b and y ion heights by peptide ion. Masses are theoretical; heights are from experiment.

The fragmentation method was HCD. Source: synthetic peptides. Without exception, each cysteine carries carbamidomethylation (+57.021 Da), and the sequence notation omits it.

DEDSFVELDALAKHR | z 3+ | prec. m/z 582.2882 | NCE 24
750.8939:100 [y13^2+]|245.0768:74 [b2]|576.3302:56 [y10^2+]|693.3804:39 [y12^2+]
526.7960:34 [y9^2+]|649.8644:34 [y11^2+]|360.1038:25 [b3]|447.1358:10 [b4]
462.2747:9 [y8^2+]|312.1779:6 [y2]|175.1190:4 [y1]|511.3099:4 [y4]
348.2192:3 [y6^2+]|405.7327:3 [y7^2+]|440.2728:3 [y3]|594.2042:2 [b5]
624.3940:2 [y5]|695.4311:2 [y6]|810.4581:2 [y7]|923.5421:2 [y8]
1052.5847:2 [y9]|815.4152:1 [y14^2+]

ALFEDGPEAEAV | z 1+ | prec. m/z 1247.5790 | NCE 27
615.2985:100 [y6]|1059.4629:99 [b10]|930.4203:85 [b9]|672.3199:62 [y7]
859.3832:55 [b8]|1130.5000:37 [b11]|1063.4579:24 [y10]|787.3469:23 [y8]
633.2878:21 [b6]|916.3894:18 [y9]

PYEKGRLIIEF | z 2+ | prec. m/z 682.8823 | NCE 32
1104.6411:100 [y9]|600.3428:71 [b10^2+]|975.5986:64 [y8]|261.1234:61 [b2]
847.5036:59 [y7]|479.2794:58 [b8^2+]|957.5516:57 [b8]|535.8215:47 [b9^2+]
166.0863:38 [y1]|1070.6357:38 [b9]|1267.7045:32 [y10]|390.1660:28 [b3]
422.7374:21 [b7^2+]|634.3559:20 [y10^2+]|844.4676:14 [b7]|1199.6783:13 [b10]
731.3835:11 [b6]|295.1288:10 [y2]|518.2609:9 [b4]|366.1954:6 [b6^2+]
408.2129:6 [y3]|488.3029:6 [y8^2+]|552.8242:6 [y9^2+]

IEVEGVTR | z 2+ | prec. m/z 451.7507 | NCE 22
660.3675:100 [y6]|243.1339:79 [b2]|561.2991:32 [y5]|432.2565:22 [y4]
789.4101:20 [y7]|342.2024:10 [b3]|330.6874:9 [y6^2+]|276.1666:4 [y2]
471.2449:4 [b4]|375.2350:2 [y3]|175.1190:1 [y1]|395.2087:1 [y7^2+]

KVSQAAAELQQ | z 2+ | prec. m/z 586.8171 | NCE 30
147.0764:100 [y1]|785.4152:78 [b8]|898.4993:48 [b9]|1026.5579:38 [b10]
275.1350:24 [y2]|656.3726:22 [b7]|585.3355:20 [b6]|514.2984:12 [b5]
393.2112:11 [b8^2+]|388.2191:8 [y3]|443.2613:6 [b4]|449.7533:6 [b9^2+]
328.6899:4 [b7^2+]|315.2027:3 [b3]|517.2617:3 [y4]|588.2988:3 [y5]
228.1707:2 [b2]|293.1714:2 [b6^2+]|513.7825:2 [b10^2+]|659.3359:2 [y6]

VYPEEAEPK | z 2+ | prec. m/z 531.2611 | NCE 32
400.1953:100 [y7^2+]|799.3832:76 [y7]|244.1656:35 [y2]|702.3304:17 [y6]
573.2878:16 [y5]|263.1390:12 [b2]|444.2453:7 [y4]|481.7269:4 [y8^2+]
147.1128:2 [y1]|373.2082:2 [y3]|962.4465:2 [y8]

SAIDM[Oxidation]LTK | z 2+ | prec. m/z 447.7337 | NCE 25
736.3909:100 [y6]|623.3069:68 [y5]|159.0764:42 [b2]|368.6991:34 [y6^2+]
508.2799:9 [y4]|404.2177:8 [y7^2+]|248.1605:7 [y2]|807.4280:7 [y7]
147.1128:6 [y1]|272.1605:4 [b3]|361.2445:3 [y3]|748.3546:2 [b7]
387.1874:1 [b4]

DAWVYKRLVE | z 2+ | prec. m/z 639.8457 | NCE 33
807.4723:100 [y6]|906.5407:65 [y7]|373.1506:58 [b3]|546.8137:34 [y8^2+]
644.4090:29 [y5]|516.3140:15 [y4]|148.0604:14 [y1]|453.7740:14 [y7^2+]
582.3322:13 [y9^2+]|472.2191:10 [b4]|1092.6200:10 [y8]|187.0713:8 [b2]
460.2429:6 [b7^2+]|404.2398:5 [y6^2+]|566.3191:5 [b9^2+]|247.1288:4 [y2]
516.7849:3 [b8^2+]|919.4785:2 [b7]|1032.5625:2 [b8]